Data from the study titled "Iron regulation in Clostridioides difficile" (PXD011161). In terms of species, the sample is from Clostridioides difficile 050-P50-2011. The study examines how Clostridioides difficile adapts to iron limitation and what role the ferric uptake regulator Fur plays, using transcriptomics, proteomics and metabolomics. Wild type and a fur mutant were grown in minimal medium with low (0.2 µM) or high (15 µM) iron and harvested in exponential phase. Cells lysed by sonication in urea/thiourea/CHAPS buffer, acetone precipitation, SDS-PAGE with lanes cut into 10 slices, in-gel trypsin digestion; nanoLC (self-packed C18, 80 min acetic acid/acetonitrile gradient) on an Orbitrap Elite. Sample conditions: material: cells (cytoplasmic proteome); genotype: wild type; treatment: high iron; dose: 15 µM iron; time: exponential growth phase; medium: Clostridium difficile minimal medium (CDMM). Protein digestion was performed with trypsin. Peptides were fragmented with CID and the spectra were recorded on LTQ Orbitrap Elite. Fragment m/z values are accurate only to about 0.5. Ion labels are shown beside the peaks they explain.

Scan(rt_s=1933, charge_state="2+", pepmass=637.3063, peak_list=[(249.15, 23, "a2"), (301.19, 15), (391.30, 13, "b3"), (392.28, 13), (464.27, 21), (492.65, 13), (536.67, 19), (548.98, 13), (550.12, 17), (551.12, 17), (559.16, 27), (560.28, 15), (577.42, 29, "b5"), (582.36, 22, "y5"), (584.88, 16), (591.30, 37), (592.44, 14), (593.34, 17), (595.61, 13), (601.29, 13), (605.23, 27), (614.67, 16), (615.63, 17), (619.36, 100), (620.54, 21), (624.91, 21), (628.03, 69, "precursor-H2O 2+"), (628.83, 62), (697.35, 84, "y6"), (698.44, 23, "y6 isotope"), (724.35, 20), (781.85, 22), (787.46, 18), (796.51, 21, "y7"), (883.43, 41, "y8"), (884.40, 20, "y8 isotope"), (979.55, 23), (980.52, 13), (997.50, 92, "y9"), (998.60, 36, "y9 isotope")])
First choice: IYNSVDYGTNK - 99%
Elemental formula: C56H84N14O20 | Theoretical neutral mass: 1272.5986 Da | Mass error: -0.5 ppm | Explained intensity: 43% | Precursor neutral mass: 1272.598 Da